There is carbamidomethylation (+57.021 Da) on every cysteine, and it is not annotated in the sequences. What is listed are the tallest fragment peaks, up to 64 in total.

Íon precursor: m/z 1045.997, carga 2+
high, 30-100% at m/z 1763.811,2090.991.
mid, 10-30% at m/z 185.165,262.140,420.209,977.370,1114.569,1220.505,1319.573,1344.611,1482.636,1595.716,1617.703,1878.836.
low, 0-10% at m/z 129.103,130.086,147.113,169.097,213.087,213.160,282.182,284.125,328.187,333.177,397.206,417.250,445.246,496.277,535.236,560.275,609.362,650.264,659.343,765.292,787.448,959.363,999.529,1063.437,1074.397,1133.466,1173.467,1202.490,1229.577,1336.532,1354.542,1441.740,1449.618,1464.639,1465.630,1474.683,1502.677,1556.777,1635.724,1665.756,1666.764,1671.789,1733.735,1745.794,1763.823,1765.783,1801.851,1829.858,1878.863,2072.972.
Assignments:
mz,ion
147.113,y1 +K
262.140,y2 +D
333.177,y3 +A
420.209,y4 +S
535.236,y5 +D
650.264,y6 +D
765.292,y7 +D
977.370,y9 +PD
1133.466,y10 +R
1220.505,y11 +S
1319.573,y12 +V
1482.636,y13 +Y
1595.716,y14 +L
1666.764,y15 +A
1763.811,y16 +P
1878.836,y17 +D
213.160,b2 +VI
328.187,b3 +D
496.277,b5 +PA
609.362,b6 +L
1441.740,b13
1671.789,b15 +DD
1829.858,b17 +SA
129.103,y1-H2O
130.086,y1-NH3
959.363,y9-H2O
1202.490,y11-H2O
1464.639,y13-H2O
1745.794,y16-H2O
185.165,a2
2090.991,parent
169.097,int. PA
213.087,int. DP
282.182,int. PAL
284.125,int. DPA
397.206,int. IDPA
445.246,int. PALY
1465.630,y13-H2O M+1
Sequence: VIDPALYVSRPDDDDSADK (99%)
PTMs: none | Theoretical neutral mass: 2089.9804 Da | Backbone bonds with an ion: 16 of 18 | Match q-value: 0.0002 | Species: Trichoplusia ni | Neutral mass: 2089.979 Da

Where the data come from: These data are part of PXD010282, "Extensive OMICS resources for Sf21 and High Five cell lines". The study's record names Spodoptera frugiperda and Trichoplusia ni. Sample details: strain: High Five; material: cells; extract: tryptic peptides, high pH reversed-phase prefractionated; method: MaxQuant Andromeda peak list, HCD FTMS. Protein digestion was performed with trypsin. Multiply charged fragments may be listed at their singly charged m/z, since the data were charge-deconvoluted.